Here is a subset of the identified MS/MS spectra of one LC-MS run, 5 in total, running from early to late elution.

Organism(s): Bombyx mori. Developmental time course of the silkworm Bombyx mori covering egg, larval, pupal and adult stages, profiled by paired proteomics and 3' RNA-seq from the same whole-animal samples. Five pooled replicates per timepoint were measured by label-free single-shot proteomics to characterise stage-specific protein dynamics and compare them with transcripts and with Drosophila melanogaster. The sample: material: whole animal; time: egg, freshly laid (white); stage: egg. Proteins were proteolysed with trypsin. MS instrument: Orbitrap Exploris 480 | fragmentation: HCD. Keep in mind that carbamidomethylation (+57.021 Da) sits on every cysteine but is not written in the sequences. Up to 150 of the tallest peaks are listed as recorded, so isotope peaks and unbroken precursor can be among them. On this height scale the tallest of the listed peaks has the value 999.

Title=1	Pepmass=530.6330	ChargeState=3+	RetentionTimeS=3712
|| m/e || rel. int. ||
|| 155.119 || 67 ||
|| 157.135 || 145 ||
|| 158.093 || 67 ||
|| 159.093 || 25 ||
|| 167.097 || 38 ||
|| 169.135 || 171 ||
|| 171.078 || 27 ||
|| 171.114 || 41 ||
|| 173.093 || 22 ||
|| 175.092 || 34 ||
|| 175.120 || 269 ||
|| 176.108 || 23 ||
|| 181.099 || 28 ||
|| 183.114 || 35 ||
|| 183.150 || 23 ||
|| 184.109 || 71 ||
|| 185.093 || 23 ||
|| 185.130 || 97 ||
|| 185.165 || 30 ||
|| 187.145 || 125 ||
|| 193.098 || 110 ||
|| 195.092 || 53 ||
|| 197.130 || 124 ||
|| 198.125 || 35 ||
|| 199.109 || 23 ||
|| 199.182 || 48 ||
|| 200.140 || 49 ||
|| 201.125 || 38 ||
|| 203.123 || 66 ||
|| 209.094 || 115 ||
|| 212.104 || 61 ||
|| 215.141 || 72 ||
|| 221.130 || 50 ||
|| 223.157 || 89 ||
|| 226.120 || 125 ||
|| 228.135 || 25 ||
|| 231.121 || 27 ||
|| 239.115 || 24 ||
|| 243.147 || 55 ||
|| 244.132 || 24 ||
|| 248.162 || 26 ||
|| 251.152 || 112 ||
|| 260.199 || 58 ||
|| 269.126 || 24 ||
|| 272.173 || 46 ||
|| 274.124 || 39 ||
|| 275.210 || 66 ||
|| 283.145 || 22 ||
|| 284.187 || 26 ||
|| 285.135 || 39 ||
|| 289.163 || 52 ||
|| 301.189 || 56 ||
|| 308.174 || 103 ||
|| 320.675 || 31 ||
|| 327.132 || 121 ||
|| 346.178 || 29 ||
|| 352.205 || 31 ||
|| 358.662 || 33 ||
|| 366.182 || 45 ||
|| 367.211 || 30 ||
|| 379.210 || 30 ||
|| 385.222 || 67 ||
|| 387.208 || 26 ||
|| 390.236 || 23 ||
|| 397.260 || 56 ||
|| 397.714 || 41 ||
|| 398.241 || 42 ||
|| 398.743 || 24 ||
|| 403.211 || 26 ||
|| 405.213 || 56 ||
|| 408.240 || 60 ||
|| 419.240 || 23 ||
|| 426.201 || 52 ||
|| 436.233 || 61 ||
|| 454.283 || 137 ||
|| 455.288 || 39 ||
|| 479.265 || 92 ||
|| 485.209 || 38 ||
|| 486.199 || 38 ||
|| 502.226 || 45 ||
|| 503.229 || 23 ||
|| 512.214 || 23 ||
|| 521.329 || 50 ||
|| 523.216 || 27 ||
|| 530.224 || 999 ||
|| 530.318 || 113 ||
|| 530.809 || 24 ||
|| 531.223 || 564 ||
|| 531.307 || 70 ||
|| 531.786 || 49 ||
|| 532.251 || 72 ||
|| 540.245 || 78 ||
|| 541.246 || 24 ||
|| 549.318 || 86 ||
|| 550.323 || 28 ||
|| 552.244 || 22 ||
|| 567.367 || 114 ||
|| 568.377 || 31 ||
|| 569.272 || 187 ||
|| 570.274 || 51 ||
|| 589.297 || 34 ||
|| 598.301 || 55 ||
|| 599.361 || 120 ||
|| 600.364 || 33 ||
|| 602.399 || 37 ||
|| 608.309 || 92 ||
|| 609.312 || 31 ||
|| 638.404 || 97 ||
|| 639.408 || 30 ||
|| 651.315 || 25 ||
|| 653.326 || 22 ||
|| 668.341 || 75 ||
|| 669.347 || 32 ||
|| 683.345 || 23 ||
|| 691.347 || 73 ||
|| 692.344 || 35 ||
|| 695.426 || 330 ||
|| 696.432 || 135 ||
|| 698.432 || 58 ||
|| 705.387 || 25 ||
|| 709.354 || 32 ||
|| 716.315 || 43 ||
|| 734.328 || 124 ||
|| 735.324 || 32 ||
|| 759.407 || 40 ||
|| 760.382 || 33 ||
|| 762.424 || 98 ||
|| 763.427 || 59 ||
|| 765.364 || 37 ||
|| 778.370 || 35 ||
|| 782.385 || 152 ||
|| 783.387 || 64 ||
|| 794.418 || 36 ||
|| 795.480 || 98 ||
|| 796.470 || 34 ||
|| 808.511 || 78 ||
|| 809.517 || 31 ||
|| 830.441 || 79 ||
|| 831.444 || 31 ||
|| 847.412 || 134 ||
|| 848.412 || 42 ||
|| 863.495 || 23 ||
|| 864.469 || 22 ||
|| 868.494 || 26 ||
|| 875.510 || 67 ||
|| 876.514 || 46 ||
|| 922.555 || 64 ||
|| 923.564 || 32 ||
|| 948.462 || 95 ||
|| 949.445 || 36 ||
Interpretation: NKPNDVNLGAIGHLK
Posterior probability: 99%
Lower-ranked matches: n/a
Monoisotopic mass: 1588.8685 Da
Fragment ions:
ion	m/z
b2-NH3	226.120
b2	243.147
y2	260.199
y5^2	284.187
internal IGH	308.174
internal PND	327.132
internal AIGH	379.210
y3	397.260
internal PNDV	426.201
b4-H2O	436.233
y4	454.283
y4 M+1	455.288
internal PNDVN	540.245
internal PNDVN M+1	541.246
b5-NH3	552.244
y5	567.367
b5	569.272
b5 M+1	570.274
y6	638.404
y6 M+1	639.408
b6-NH3	651.315
internal PNDVNL	653.326
b6	668.341
b6 M+1	669.347
y7	695.426
y7 M+1	696.432
b7-NH3	765.364
b7	782.385
b7 M+1	783.387
y8	808.511
y8 M+1	809.517
y9	922.555
y9 M+1	923.564

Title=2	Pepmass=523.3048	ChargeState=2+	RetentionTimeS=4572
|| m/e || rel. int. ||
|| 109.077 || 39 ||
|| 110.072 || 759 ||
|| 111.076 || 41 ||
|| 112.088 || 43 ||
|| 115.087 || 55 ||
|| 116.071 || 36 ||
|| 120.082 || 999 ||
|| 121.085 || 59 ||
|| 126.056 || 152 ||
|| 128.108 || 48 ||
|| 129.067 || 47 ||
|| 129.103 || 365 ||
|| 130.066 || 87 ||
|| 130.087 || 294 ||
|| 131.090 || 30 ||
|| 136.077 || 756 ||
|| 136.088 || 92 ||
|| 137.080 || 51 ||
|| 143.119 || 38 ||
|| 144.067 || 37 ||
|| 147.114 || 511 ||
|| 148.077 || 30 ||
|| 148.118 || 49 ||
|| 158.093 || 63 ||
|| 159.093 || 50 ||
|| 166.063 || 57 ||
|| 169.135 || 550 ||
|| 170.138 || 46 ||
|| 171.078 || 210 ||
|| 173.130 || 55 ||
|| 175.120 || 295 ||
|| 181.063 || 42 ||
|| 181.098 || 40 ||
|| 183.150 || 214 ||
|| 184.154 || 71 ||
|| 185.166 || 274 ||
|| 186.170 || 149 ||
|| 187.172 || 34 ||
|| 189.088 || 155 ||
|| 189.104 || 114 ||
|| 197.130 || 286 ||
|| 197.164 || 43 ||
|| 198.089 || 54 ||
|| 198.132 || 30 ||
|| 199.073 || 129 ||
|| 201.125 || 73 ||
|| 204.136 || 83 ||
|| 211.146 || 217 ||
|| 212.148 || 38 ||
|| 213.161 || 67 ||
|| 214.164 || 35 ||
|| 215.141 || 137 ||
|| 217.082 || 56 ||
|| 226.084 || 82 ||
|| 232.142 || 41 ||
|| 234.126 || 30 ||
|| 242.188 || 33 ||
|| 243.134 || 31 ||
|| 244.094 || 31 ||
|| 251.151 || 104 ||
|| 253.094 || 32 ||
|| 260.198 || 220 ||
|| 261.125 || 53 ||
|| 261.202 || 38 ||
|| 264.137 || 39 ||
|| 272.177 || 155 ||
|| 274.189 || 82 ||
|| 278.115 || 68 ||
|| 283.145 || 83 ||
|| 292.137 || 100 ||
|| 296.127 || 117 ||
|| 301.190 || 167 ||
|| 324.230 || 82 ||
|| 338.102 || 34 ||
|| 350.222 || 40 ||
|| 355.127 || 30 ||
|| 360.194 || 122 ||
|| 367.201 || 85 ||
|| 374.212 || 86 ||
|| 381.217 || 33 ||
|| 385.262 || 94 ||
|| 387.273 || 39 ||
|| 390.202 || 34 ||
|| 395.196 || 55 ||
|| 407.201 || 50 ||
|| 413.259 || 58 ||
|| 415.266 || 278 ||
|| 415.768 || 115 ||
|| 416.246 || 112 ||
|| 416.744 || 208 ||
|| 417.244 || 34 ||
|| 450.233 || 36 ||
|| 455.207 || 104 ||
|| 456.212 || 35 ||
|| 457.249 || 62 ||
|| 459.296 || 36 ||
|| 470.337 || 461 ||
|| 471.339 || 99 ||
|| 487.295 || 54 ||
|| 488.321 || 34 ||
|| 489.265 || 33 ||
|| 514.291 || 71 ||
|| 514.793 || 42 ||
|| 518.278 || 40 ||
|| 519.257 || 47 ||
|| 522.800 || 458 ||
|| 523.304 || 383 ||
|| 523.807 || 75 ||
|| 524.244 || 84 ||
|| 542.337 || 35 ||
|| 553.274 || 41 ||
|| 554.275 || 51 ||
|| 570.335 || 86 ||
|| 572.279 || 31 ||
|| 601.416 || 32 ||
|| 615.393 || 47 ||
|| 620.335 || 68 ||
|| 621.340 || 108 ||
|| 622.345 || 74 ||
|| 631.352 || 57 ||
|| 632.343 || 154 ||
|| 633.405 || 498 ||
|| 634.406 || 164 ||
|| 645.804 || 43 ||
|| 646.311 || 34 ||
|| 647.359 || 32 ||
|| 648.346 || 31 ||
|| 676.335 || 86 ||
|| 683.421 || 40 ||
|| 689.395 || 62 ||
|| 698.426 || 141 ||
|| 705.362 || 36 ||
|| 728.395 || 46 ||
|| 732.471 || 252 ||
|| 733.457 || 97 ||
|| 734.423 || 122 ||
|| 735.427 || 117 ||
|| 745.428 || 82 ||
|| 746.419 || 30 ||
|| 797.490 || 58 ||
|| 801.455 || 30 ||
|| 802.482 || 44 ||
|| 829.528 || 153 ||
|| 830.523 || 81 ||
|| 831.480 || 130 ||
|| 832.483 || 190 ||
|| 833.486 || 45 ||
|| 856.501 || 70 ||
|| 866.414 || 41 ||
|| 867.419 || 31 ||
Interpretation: ESPVYPIIK
Posterior probability: 99%
Lower-ranked matches: n/a
Monoisotopic mass: 1044.5855 Da
Protein: Phenylalanine--tRNA ligase beta subunit (FRSB, E0D4V7)
Protein positions: 215-223
Fragment ions:
ion	m/z
y1-H2O	129.103
y1-NH3	130.087
y1-NH3 M+1	131.090
imm Y	136.077
imm Y M+1	137.080
y1	147.114
y1 M+1	148.118
a2	189.088
b2-H2O	199.073
b2	217.082
y2-H2O	242.188
y2	260.198
y2 M+1	261.202
b3-H2O	296.127
internal PII	324.230
internal PVY	360.194
internal YPI	374.212
b4-H2O	395.196
y7^2	415.266
y7^2 M+1	415.768
internal PVYP	457.249
y4	470.337
y4 M+1	471.339
internal YPII	487.295
parent^2	523.304
parent^2 M+1	523.807
internal PVYPI	570.335
y5	633.405
y5 M+1	634.406
internal PVYPII	683.421
y6	732.471
y7	829.528

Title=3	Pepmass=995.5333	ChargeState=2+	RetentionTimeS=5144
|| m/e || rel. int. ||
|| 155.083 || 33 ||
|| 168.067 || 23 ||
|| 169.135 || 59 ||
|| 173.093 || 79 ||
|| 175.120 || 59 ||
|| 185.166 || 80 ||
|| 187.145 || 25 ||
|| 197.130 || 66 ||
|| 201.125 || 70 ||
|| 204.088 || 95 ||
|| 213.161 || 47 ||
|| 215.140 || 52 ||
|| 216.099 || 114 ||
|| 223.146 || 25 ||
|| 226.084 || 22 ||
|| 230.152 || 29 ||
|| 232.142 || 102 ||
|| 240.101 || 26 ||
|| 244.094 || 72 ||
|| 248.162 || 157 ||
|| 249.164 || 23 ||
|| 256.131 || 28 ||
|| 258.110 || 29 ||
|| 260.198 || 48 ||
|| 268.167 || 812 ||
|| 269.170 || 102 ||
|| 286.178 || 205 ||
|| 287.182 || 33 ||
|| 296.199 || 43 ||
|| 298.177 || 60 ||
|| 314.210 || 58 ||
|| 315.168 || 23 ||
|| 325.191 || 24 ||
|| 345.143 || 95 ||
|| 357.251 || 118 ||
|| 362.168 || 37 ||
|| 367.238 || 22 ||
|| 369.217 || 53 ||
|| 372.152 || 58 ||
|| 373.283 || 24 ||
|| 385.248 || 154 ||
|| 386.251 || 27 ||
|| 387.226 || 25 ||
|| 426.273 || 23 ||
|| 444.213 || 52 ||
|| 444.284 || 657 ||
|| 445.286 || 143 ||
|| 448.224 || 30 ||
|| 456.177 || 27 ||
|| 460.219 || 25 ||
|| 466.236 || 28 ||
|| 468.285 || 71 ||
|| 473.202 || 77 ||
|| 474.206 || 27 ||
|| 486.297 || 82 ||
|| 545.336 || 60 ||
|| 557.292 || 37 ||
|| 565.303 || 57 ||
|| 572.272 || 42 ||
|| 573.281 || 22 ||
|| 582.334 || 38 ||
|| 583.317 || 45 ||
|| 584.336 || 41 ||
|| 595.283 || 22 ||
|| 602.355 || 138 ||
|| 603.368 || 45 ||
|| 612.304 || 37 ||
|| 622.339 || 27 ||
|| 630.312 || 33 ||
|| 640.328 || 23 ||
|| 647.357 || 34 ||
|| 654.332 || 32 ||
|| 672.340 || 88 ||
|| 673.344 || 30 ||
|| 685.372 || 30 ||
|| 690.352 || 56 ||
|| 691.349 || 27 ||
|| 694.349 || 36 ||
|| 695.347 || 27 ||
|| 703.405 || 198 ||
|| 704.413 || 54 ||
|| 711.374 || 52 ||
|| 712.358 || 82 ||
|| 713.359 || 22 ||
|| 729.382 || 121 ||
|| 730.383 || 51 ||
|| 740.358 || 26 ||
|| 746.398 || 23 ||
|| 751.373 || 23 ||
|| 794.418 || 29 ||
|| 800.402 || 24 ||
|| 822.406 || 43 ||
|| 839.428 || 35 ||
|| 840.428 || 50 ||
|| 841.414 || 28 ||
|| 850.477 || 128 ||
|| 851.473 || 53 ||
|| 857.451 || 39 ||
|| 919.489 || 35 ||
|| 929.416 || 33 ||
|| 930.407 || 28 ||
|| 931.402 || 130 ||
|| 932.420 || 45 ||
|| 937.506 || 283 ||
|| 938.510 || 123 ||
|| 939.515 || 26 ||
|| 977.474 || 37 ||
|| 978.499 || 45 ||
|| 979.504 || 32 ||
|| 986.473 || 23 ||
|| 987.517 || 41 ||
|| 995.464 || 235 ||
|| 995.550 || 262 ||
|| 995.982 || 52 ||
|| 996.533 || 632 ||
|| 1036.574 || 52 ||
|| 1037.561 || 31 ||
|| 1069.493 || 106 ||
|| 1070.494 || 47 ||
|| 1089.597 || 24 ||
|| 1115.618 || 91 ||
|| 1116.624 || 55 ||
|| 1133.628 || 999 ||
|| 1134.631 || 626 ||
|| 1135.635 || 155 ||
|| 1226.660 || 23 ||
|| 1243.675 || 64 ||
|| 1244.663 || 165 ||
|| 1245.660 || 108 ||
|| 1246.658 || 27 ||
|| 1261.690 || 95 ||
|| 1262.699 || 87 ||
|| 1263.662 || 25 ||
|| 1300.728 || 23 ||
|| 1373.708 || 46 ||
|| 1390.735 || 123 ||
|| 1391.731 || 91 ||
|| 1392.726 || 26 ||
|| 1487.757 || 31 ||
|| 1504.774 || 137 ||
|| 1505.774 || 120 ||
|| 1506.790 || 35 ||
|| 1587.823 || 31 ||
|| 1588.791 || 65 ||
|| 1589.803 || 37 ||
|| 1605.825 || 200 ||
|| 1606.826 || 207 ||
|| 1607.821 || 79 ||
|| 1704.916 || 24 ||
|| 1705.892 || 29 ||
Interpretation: ATLVTNEQPVSFTGTPVTK
Posterior probability: 99%
Lower-ranked matches: n/a
Monoisotopic mass: 1989.0419 Da
Protein: Calcium channel flower (A0A8R2G9G3)
Protein positions: 173-191
Fragment ions:
ion	m/z
b2-H2O	155.083
internal PV-CO	169.135
b2	173.093
internal LV-CO	185.166
internal TL-CO	187.145
internal PV	197.130
internal VT	201.125
internal LV	213.161
internal TL	215.140
internal TN	216.099
internal NE-H2O	226.084
y2-H2O	230.152
internal EQ-H2O	240.101
internal NE	244.094
y2	248.162
y2 M+1	249.164
internal GTP	256.131
internal EQ	258.110
b3-H2O	268.167
b3-H2O M+1	269.170
b3	286.178
b3 M+1	287.182
internal TLV-H2O	296.199
internal TPV	298.177
internal TLV	314.210
internal VTN	315.168
internal QPV	325.191
internal TNE	345.143
a4	357.251
b4-H2O	367.238
internal NEQ	372.152
b4	385.248
b4 M+1	386.251
y4-H2O	426.273
internal VTNE	444.213
y4	444.284
y4 M+1	445.286
b5-H2O	468.285
internal TNEQ	473.202
internal TNEQ M+1	474.206
b5	486.297
y5	545.336
b6-H2O	582.334
b6-NH3	583.317
y6	602.355
y12-H2O^2	622.339
y7	703.405
y7 M+1	704.413
b7-H2O	711.374
b7-NH3	712.358
b7-NH3 M+1	713.359
b7	729.382
b7 M+1	730.383
y15-H2O^2	794.418
b8-H2O	839.428
y8	850.477
b8	857.451
y9-H2O	919.489
y9	937.506
y9 M+1	938.510
y9 M+2	939.515
y10	1036.574
y11-H2O	1115.618
y11-H2O M+1	1116.624
y11	1133.628
y11 M+1	1134.631
y11 M+2	1135.635
y12-H2O	1243.675
y12-NH3	1244.663
y12-NH3 M+1	1245.660
y12-NH3 M+2	1246.658
y12	1261.690
y12 M+1	1262.699
y13-NH3	1373.708
y13	1390.735
y13 M+1	1391.731
y13 M+2	1392.726
y14-NH3	1487.757
y14	1504.774
y14 M+1	1505.774
y14 M+2	1506.790
y15-H2O	1587.823
y15-NH3	1588.791
y15-NH3 M+1	1589.803
y15	1605.825
y15 M+1	1606.826
y15 M+2	1607.821

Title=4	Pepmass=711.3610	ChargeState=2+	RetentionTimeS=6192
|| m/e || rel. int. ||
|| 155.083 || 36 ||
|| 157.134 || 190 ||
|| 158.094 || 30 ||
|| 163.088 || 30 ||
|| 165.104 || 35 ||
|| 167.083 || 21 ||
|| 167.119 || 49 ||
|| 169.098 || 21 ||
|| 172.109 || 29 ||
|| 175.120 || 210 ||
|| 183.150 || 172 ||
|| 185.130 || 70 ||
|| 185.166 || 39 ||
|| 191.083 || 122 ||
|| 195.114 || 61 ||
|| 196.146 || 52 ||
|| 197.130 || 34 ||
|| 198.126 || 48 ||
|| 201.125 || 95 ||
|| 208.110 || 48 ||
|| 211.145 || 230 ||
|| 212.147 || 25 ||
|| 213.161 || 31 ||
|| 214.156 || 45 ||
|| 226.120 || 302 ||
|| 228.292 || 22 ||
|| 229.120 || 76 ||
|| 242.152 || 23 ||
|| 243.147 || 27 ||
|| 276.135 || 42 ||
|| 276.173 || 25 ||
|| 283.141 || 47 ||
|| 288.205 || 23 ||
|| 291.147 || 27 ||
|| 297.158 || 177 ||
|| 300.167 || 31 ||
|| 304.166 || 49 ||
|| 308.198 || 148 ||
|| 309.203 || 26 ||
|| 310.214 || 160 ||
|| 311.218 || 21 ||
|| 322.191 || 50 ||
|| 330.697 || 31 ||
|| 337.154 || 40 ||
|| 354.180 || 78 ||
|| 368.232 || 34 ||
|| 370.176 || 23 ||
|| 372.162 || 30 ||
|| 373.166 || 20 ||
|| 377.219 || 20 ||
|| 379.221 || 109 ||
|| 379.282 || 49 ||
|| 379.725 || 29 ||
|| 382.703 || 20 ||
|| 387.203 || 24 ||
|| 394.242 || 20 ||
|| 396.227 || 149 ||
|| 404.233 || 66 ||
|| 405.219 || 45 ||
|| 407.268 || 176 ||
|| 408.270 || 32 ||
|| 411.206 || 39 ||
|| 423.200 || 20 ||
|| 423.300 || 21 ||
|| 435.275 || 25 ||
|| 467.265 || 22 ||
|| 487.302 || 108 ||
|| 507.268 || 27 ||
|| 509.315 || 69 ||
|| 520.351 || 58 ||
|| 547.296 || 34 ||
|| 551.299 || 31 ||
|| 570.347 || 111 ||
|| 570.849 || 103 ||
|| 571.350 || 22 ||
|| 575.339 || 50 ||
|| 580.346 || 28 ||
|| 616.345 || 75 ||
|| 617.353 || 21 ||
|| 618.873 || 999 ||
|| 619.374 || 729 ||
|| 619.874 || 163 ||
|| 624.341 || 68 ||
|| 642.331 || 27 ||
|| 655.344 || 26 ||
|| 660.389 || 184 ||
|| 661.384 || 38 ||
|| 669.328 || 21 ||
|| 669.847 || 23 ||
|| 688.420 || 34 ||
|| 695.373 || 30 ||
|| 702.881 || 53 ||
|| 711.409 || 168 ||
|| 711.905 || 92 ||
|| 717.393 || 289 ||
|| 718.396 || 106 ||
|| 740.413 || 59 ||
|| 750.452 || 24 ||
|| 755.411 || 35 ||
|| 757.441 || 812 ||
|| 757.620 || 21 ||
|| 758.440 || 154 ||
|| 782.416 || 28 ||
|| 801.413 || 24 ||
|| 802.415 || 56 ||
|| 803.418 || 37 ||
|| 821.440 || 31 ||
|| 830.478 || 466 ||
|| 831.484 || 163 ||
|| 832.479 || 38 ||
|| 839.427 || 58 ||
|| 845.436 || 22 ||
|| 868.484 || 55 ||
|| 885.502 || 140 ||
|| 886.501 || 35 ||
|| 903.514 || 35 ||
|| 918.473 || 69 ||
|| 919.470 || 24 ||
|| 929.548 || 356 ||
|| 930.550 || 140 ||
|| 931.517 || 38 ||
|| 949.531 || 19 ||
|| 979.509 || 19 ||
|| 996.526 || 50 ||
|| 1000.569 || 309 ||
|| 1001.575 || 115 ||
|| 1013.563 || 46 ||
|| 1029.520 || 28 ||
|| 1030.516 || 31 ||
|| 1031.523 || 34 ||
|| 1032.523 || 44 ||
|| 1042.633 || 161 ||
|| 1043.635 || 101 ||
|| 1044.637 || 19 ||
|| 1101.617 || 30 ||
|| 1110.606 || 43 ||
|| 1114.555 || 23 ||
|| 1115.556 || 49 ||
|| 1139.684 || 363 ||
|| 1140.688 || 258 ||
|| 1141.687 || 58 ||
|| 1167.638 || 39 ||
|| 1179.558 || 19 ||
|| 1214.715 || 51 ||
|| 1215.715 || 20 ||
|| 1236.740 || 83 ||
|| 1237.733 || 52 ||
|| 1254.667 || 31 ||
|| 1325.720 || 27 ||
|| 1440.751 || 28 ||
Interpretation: DLFQYLEQHTK
Posterior probability: 90%
Lower-ranked matches: n/a
Monoisotopic mass: 1420.6987 Da
Protein: acid phosphatase (101745576, A0A8R2AJB4)
Protein positions: 196-206
Fragment ions:
ion	m/z
a2	201.125
b2	229.120
y5	642.331
y6	755.411
y7	918.473
y7 M+1	919.470
y8-NH3	1029.520
y8-NH3 M+1	1030.516
y8-NH3 M+2	1031.523
y8-NH3 M+3	1032.523
Likely also present: LAPPLVITEAQIR (2+, m/z 710.94): y1 175.120, b2 185.130, y2 288.205, y4 487.302, y5 616.345, y6 717.393, y7 830.478, y10 1139.684

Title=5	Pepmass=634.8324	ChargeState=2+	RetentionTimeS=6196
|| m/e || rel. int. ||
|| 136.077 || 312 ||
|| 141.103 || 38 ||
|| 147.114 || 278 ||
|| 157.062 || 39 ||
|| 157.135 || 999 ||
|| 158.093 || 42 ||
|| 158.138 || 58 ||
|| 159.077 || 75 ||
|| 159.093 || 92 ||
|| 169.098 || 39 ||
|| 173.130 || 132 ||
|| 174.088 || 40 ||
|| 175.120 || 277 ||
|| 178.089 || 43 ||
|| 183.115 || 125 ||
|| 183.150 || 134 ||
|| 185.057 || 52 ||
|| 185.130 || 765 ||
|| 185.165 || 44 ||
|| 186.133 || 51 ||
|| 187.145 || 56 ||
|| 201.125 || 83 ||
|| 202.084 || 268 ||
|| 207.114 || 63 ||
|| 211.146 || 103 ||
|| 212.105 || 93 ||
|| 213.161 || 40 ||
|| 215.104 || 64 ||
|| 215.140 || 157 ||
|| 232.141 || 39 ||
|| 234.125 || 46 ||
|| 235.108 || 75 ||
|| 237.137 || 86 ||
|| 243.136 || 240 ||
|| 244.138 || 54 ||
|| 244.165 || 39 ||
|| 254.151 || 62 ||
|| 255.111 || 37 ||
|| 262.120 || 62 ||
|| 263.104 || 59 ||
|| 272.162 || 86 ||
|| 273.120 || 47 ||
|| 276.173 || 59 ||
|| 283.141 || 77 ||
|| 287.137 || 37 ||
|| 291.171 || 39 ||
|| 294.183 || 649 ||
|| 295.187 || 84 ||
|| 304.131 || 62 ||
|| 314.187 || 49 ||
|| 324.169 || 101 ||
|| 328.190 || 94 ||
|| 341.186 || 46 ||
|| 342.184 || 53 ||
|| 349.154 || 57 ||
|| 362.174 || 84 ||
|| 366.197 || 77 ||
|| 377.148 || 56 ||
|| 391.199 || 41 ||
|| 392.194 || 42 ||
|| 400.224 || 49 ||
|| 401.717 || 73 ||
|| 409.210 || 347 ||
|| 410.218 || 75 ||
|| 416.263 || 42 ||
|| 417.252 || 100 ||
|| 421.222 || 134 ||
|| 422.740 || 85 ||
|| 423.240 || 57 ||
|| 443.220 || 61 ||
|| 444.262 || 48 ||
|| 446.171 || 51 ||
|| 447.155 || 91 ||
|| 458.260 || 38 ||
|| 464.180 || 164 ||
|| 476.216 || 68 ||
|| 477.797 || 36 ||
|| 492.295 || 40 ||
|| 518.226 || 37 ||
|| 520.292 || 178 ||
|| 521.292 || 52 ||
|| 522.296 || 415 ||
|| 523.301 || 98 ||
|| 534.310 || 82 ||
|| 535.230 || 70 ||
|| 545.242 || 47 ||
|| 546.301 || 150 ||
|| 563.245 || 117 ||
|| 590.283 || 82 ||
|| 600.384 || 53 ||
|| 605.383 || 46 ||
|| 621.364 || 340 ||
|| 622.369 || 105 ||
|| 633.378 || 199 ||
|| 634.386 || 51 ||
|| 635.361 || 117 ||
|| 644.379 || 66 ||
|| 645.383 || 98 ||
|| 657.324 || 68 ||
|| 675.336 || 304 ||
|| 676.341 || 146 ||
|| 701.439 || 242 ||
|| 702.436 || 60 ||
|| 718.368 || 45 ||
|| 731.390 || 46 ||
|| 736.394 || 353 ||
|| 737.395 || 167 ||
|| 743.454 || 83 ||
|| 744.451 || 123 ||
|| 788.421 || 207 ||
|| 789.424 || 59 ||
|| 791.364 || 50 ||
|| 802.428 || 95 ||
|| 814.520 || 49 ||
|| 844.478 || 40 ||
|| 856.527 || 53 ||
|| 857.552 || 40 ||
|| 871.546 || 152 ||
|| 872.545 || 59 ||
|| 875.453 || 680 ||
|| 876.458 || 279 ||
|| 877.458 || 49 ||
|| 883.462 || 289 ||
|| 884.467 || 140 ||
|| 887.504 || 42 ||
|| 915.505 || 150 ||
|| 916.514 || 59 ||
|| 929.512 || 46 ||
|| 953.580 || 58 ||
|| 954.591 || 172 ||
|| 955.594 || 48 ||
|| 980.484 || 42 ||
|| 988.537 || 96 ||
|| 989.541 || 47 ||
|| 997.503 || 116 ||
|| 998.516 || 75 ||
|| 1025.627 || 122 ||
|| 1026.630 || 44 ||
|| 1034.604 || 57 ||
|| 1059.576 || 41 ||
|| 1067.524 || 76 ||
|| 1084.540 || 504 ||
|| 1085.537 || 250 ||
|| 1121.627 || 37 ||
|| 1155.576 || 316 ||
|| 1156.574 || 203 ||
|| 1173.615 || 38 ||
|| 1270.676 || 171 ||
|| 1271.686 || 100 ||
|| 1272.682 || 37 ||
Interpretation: IASNFDVLDFK
Posterior probability: 99%
Lower-ranked matches: n/a
Monoisotopic mass: 1267.6449 Da
Fragment ions:
ion	m/z
y1	147.114
a2	157.135
a2 M+1	158.138
b2	185.130
b2 M+1	186.133
a3	244.165
b3-H2O	254.151
internal ASN-H2O	255.111
b3	272.162
internal ASN	273.120
y2-H2O	276.173
y2	294.183
y2 M+1	295.187
internal DVL	328.190
internal SNF	349.154
internal FDV	362.174
internal NFD	377.148
y3-H2O	391.199
y3	409.210
y3 M+1	410.218
internal DVLD	443.220
internal SNFD	464.180
internal NFDV	476.216
y4	522.296
y4 M+1	523.301
y5	621.364
y5 M+1	622.369
y6	736.394
y6 M+1	737.395
y7	883.462
y7 M+1	884.467
y8-NH3	980.484
y8	997.503
y9	1084.540
y9 M+1	1085.537
y10	1155.576
y10 M+1	1156.574
Likely also present: IEAPLVLDQLR (2+, m/z 633.88): y1 175.120, b2 243.136, y3 416.263, y5 644.379, y7 856.527, y8 953.580